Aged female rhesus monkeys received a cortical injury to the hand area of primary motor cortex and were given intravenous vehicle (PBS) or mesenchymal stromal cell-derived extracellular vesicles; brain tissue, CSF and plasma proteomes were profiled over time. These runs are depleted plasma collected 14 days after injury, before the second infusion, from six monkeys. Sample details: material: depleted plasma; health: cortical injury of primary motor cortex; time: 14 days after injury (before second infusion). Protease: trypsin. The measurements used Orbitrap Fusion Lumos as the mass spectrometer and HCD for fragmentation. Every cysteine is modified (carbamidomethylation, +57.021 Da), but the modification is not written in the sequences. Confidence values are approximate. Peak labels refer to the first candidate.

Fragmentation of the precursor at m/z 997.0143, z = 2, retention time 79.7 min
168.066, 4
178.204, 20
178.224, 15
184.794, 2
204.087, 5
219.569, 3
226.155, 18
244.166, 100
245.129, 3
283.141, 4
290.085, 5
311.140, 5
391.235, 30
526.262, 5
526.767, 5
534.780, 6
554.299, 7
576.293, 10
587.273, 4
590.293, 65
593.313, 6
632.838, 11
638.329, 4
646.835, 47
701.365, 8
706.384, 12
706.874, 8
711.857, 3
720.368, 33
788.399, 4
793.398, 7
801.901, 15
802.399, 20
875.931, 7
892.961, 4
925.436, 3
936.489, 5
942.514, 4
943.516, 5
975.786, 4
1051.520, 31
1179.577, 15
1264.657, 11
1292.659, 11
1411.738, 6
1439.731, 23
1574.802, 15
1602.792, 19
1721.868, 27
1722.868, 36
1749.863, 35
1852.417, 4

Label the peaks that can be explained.
226.16	y2-H2O
244.17	y2
245.13	FP internal
311.14	FY internal
391.24	y3
526.26	b9++
526.77	b9++ 13C
554.30	y4
576.29	b5-NH3
590.29	b10++
593.31	b5
646.84	b11++
701.37	y5
711.86	b12-NH3++
720.37	b12++
801.90	b13++
802.40	b13++ 13C
936.49	b8
942.51	y7
943.52	y7 13C
1051.52	b9
1179.58	b10
1292.66	b11
1411.74	a12
1439.73	b12
1574.80	a13
1602.79	b13
1721.87	a14
1722.87	a14 13C
1749.86	b14

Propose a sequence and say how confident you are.
VREAHLTEDQIFYFPK, probability 99%

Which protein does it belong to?
Complement component C8 gamma chain (C8G, F7GRA6), residues 169 to 184 (other genes whose proteins hold it: 1).

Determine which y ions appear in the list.
y2, y3, y4, y5 and y7.

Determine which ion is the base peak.
What appears at m/z 244.166 is y2, namely the last 2 residues (PK), charge 1+.